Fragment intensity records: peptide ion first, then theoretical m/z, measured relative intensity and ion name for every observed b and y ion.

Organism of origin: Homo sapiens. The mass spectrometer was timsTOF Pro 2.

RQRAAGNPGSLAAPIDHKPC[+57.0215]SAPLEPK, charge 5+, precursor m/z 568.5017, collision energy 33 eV
(244.166 240) (y2),
(377.707 394) (b7²⁺),
(454.744 292) (b9²⁺),
(498.260 524) (b10²⁺),
(499.752 368) (y9²⁺),
(554.802 999) (b11²⁺),
(583.342 229) (b5),
(583.345 524) (y5),
(590.321 866) (b12²⁺),
(625.839 475) (b13²⁺),
(632.329 269) (y11²⁺),
(654.382 200) (y6),
(746.385 243) (y13²⁺),
(754.407 67) (b7),
(794.911 310) (y14²⁺),
(830.430 258) (y15²⁺),
(865.948 290) (y16²⁺),
(901.445 237) (y8),
(998.498 258) (y9),
(1126.593 145) (y10),
(1179.634 313) (b12),
(1263.651 130) (y11),
(1346.690 52) (b26²⁺)

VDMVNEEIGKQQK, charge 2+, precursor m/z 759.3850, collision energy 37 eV
(275.171 438) (y2),
(403.230 999) (y3),
(445.212 496) (b4),
(531.325 671) (y4),
(559.254 678) (b5),
(588.346 824) (y5),
(701.430 780) (y6),
(817.340 525) (b7),
(830.473 387) (y7),
(930.424 460) (b8),
(959.516 539) (y8),
(1073.559 394) (y9)

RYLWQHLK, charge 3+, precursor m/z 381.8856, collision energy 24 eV
(260.197 353) (y2),
(320.172 462) (b2),
(374.200 577) (b5²⁺),
(397.256 371) (y3),
(433.256 999) (b3),
(442.730 447) (b6²⁺),
(494.274 382) (y7²⁺),
(499.272 501) (b7²⁺),
(525.314 238) (y4),
(619.335 263) (b4),
(711.394 310) (y5),
(747.394 314) (b5),
(884.453 101) (b6)

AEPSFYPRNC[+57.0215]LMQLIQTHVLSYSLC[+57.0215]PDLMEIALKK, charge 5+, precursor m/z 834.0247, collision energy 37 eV
(275.208 479) (y2),
(388.292 510) (y3),
(459.329 494) (y4),
(532.240 315) (b5),
(572.413 337) (y5),
(579.334 673) (y10²⁺),
(611.769 999) (b10²⁺),
(659.349 694) (y11²⁺),
(668.311 415) (b11²⁺),
(695.304 200) (b6),
(701.456 647) (y6),
(715.891 310) (y12²⁺),
(832.496 468) (y7),
(884.455 594) (y15²⁺),
(940.997 889) (y16²⁺),
(945.580 310) (y8),
(1060.607 331) (y9),
(1143.562 321) (b19²⁺),
(1157.660 242) (y10),
(1173.613 583) (y20²⁺),
(1230.156 862) (y21²⁺),
(1286.698 400) (y22²⁺),
(1317.691 268) (y11)

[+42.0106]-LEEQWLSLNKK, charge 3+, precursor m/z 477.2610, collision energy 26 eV
(275.208 206) (y2),
(389.251 210) (y3),
(444.769 999) (y7²⁺),
(542.246 334) (b4),
(573.319 251) (y9²⁺),
(642.335 332) (b10²⁺),
(841.409 157) (b6),
(888.530 136) (y7),
(1041.525 118) (b8)